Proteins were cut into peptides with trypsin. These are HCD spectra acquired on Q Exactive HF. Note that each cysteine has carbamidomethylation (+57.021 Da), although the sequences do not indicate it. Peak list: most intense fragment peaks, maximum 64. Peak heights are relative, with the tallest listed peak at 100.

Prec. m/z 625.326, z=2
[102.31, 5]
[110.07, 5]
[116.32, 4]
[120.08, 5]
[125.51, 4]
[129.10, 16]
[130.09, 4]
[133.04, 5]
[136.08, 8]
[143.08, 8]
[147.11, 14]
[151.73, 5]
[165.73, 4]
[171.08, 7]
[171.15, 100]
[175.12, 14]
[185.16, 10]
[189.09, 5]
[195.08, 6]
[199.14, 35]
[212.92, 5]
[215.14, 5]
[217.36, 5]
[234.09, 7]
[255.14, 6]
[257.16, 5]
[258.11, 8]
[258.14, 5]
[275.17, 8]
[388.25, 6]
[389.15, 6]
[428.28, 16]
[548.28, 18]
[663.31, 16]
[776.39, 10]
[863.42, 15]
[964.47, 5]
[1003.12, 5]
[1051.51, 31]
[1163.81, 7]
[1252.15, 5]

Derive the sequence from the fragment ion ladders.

The precursor ion (m/z 625.326, charge 2+) has a neutral mass of 1248.637 Da.

y ions: C-terminus first, starting mass water plus a proton (19.018):
y1 147.11: +128.09 = K
y2 275.17: +128.06 = Q
y3 388.25: +113.08 = L/I
y4 548.28: +160.03 = C(+57.02)
y5 663.31: +115.03 = D
y6 776.39: +113.08 = L/I
y7 863.42: +87.03 = S
y8 964.47: +101.05 = T
y9 1051.51: +87.04 = S
Whole peptide (MH+) minus the last y ion: 198.13 = a gap consistent with V + V

These singly charged ions give only part of the sequence: {198.13}STSLDCLQK. Each L may be isoleucine.

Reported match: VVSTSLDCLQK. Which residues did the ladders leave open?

198.13 = VV (calculated 198.137)
The peptide's calculated mass is 1248.638 Da.

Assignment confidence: secure
Ion assignments:
  129.10 y1-H2O
  130.09 y1-NH3
  133.04 imm(C(cam))
  147.11 y1
  171.08 int ST-H2O
  171.15 a2
  189.09 int ST
  199.14 b2
  257.16 y2-H2O
  258.14 y2-NH3
  275.17 y2
  388.25 y3
  389.15 int LDC
  548.28 y4
  663.31 y5
  776.39 y6
  863.42 y7
  964.47 y8
  1051.51 y9